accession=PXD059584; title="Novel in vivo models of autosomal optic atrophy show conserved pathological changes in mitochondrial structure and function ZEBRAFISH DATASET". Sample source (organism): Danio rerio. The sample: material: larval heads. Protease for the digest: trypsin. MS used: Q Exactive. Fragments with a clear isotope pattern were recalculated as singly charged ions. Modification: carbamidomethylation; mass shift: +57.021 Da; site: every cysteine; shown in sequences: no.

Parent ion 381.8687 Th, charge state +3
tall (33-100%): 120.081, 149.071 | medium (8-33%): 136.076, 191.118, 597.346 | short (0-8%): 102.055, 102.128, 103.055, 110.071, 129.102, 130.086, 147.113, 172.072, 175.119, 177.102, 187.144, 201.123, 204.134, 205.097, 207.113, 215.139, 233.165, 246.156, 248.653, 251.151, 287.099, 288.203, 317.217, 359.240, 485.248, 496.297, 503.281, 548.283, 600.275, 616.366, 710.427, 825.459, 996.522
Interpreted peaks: immonium F (120.081) | y5 (597.346) | y1 (175.119) | y4 (496.297) | immonium H (110.071) | int(GND) (287.099) | y6 (710.427) | y3 (359.240) | a2 (177.102) | y4++ (248.653) | y2 (246.156) | y9 (996.522) | y7 (825.459) | b2 (205.097)
Proposed sequence: FGNDITHLAR - 99%
Formula: C50H78N16O15; Intensity explained: 27%; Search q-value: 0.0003; From protein: Nuclear protein localization protein 4 homolog (nploc4, Q7ZVI8); Location: 448-457; Taxon: Danio rerio; Residues the ladder does not order: none